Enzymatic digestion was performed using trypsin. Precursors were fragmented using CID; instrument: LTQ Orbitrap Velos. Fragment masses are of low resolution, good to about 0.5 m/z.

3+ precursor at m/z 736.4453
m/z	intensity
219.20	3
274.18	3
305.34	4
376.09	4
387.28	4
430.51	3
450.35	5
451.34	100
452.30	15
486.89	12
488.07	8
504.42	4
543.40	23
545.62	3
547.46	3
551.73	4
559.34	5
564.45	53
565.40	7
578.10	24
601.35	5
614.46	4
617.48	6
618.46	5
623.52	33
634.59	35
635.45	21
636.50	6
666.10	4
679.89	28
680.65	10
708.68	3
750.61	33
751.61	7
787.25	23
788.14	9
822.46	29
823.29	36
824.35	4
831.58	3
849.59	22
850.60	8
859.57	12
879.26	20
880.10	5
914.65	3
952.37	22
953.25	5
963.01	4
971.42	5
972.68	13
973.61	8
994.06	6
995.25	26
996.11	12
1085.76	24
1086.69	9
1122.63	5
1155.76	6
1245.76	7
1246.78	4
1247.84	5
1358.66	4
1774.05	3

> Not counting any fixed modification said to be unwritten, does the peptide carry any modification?
Yes, namely an iTRAQ 8-plex tag on the N-terminus, carbamidomethylation on C8 and an iTRAQ 8-plex tag on K14.

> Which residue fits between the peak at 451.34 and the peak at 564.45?
The residue matching the gap of 113.11 is leucine or isoleucine (L/I), residue mass 113.08.

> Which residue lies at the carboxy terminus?
Lysine, i.e. K.

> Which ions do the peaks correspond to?
451.34 -> y1 +K(+304.21) | 564.45 -> y2 +L | 635.45 -> y3 +A | 750.61 -> y4 +D | 849.59 -> y5 +V | 1122.63 -> y7 +C(+57.02)I | 504.42 -> b2 +(+304.21)-AQ | 859.57 -> b5 +IIE | 972.68 -> b6 +L | 486.89 -> b6^2 | 1085.76 -> b7 +L | 543.40 -> b7^2 | 1245.76 -> b8 +C(+57.02) | 623.52 -> b8^2 | 679.89 -> b9^2 +I | 822.46 -> b12^2 +VDA | 879.26 -> b13^2 +L | 547.46 -> y2-17 | 666.10 -> y9-18^2 | 614.46 -> b8-18^2 | 787.25 -> b11^2 or y11-18^2 | 452.30 -> y1 M+1 | 565.40 -> y2 M+1 | 636.50 -> y3 M+1 | 751.61 -> y4 M+1 | 850.60 -> y5 M+1 | 973.61 -> b6 M+1 | 1086.69 -> b7 M+1 | 1246.78 -> b8 M+1

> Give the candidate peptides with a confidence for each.
* (+304.21)-AQIIELLC(+57.02)IVDALK(+304.21), 0.99

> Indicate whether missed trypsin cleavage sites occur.
Count: 0.

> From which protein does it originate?
CD2-associated protein (Cd2ap, F1LRS8, Rattus norvegicus), residues 586 to 599.

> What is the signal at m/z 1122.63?
The ion observed at m/z 1122.63 is y7. It represents the last 7 residues (CIVDALK), charge 1+.